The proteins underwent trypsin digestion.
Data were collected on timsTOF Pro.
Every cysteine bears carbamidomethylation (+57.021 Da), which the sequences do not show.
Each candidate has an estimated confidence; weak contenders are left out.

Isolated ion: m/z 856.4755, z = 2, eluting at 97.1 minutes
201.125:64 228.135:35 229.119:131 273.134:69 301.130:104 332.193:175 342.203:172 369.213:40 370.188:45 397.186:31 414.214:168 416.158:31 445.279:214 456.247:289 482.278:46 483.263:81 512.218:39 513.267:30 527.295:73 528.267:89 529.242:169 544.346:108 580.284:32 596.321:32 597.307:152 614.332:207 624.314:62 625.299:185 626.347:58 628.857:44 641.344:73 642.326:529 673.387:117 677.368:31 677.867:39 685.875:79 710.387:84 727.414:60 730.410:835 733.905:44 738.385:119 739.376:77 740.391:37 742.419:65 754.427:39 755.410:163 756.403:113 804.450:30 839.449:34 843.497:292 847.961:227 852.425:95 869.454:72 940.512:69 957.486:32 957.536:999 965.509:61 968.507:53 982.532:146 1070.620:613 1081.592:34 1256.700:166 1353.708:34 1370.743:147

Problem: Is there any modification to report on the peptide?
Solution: The answer is no.

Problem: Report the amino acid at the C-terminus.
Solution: K (lysine).

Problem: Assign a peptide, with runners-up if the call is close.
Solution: DLINWINIGEVLGQK
Est. probability: 0.99
Could also be: none

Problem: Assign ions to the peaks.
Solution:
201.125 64 a2
228.135 35 internal-IN
229.119 131 b2
273.134 69 internal-NW-CO
301.130 104 internal-NW
332.193 175 y3
342.203 172 b3
369.213 40 none
370.188 45 none
397.186 31 none
414.214 168 internal-INW
416.158 31 none
445.279 214 y4
456.247 289 b4
482.278 46 none
483.263 81 none
512.218 39 none
513.267 30 none
527.295 73 y10-NH3++
528.267 89 none
529.242 169 none
544.346 108 y5
580.284 32 none
596.321 32 none
597.307 152 none
614.332 207 a5
624.314 62 b5-H2O
625.299 185 b5-NH3
626.347 58 none
628.857 44 y11++
641.344 73 none
642.326 529 b5
673.387 117 y6
677.368 31 y12-NH3++
677.867 39 y12-NH3++ isotope
685.875 79 y12++
710.387 84 none
727.414 60 a6
730.410 835 y7
733.905 44 y13-NH3++
738.385 119 b6-NH3
739.376 77 none
740.391 37 none
742.419 65 y13++
754.427 39 none
755.410 163 b6
756.403 113 none
804.450 30 none
839.449 34 none
843.497 292 y8
847.961 227 p-NH3++
852.425 95 b7-NH3
869.454 72 b7
940.512 69 y9-NH3
957.486 32 none
957.536 999 y9
965.509 61 b8-NH3
968.507 53 none
982.532 146 b8
1070.620 613 y10
1081.592 34 none
1256.700 166 y11
1353.708 34 y12-NH3
1370.743 147 y12

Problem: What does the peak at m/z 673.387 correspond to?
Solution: m/z 673.387, ion y6, the last 6 residues (EVLGQK), charge 1+.

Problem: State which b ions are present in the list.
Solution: b2, b3, b4, b5, b6, b7 and b8.